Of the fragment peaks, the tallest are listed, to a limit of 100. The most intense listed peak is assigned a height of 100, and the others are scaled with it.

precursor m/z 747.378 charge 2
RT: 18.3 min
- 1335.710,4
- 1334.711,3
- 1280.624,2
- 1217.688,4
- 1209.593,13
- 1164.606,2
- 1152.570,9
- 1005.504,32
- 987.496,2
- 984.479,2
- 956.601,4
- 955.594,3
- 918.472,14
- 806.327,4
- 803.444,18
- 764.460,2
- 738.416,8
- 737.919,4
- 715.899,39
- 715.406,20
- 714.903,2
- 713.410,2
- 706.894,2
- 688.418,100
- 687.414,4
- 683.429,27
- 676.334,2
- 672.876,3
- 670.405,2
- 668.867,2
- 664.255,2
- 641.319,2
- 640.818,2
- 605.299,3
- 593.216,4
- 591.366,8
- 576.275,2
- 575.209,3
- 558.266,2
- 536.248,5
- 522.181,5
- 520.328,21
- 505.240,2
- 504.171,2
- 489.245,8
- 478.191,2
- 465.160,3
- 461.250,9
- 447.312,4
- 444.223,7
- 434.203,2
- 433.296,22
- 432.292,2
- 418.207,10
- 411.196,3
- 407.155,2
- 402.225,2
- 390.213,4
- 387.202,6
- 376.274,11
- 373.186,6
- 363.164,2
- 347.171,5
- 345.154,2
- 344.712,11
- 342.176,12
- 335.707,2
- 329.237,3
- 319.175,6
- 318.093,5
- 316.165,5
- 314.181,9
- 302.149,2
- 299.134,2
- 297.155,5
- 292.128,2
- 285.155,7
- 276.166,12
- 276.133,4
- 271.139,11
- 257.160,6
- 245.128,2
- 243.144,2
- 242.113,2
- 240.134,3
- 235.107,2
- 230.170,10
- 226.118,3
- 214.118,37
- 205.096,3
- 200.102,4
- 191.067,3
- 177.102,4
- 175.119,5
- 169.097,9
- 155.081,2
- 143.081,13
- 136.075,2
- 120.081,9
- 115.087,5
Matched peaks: {"376.274": "y1 +K[TMT6plex]", "433.296": "y2 +G", "520.328": "y3 +S", "591.366": "y4 +A", "688.418": "y5 +P", "803.444": "y6 +D", "918.472": "y7 +D", "1005.504": "y8 +S", "1152.570": "y9 +F", "1209.593": "y10 +G", "605.299": "y10++", "1280.624": "y11 +A", "640.818": "y11++", "676.334": "y12++ +A", "143.081": "b2 +AA", "214.118": "b3 +A", "285.155": "b4 +A", "342.176": "b5 +G", "489.245": "b6 +F", "576.275": "b7 +S", "806.327": "b9 +DD", "670.405": "y5-H2O", "987.496": "y8-H2O", "558.266": "b7-H2O", "115.087": "a2", "257.160": "a4", "314.181": "a5", "461.250": "a6", "169.097": "internal-PA", "177.102": "internal-GF-CO", "200.102": "internal-AAG", "205.096": "internal-GF", "235.107": "internal-FS", "271.139": "internal-AAAG", "276.133": "internal-AGF", "292.128": "internal-GFS", "318.093": "internal-SDD", "347.171": "internal-AAGF", "363.164": "internal-AGFS", "407.155": "internal-GFSD", "465.160": "internal-FSDD", "120.081": "immonium F", "230.170": "whole tag", "641.319": "y11++ isotope"}
Best match: AAAAGFSDDPASGK[TMT6plex]
Match confidence: firm
Explained intensity: 62%
Bonds covered: 12 of 13
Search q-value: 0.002
Measured neutral mass: 1492.741 Da

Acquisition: Material from Oceanidesulfovibrio marinus was analysed. Recorded for this sample: run type: fraction series; strain: CS1; material: cells. For digestion, trypsin was used. Instrument and fragmentation method: Q Exactive Plus, HCD.